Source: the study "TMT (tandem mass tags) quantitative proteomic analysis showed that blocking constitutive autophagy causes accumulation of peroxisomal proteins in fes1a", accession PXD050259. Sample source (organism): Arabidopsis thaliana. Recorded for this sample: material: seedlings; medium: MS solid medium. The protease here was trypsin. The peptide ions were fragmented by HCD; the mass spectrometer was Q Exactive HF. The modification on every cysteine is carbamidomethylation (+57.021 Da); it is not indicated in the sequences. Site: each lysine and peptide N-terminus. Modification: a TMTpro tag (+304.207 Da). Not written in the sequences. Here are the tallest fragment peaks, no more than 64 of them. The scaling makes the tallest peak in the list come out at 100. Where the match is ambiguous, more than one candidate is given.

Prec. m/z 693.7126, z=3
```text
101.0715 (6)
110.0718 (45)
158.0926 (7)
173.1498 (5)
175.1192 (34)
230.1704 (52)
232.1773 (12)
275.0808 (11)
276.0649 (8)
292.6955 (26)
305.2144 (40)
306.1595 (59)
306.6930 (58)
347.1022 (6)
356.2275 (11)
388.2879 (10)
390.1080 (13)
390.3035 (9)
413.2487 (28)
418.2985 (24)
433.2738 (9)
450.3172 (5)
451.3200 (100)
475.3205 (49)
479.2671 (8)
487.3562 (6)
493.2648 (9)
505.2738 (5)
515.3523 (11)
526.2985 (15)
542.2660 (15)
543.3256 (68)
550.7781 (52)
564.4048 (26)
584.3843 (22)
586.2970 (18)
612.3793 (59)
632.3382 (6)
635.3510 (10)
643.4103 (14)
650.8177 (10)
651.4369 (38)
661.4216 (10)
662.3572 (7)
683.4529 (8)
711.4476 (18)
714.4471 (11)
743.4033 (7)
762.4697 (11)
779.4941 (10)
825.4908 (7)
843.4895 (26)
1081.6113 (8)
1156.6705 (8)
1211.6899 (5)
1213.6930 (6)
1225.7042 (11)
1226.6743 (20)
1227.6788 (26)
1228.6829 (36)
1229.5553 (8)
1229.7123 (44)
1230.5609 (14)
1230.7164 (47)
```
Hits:
#1 LGHVNCDAEQSIK (confidence 99%)
Calculated mass: 2078.1076 Da | Explained intensity: 52% | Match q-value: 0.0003
Fragment annotation:
imm. Q: 101.0715
imm. H: 110.0718
int. NC: 275.0808
int. CD: 276.0649
intact tag: 305.2144
b3++: 306.6930
int. CDA: 347.1022
b4++: 356.2275
int. NCD: 390.1080
a1: 390.3035
b5++: 413.2487
b1: 418.2985
y1: 451.3200
b2: 475.3205
b6++: 493.2648
b7-NH3++: 542.2660
b7++: 550.7781
y2: 564.4048
a3: 584.3843
b8++: 586.2970
b3: 612.3793
b9++: 650.8177
y3: 651.4369
a4: 683.4529
b4: 711.4476
y4-NH3: 762.4697
y4: 779.4941
b5: 825.4908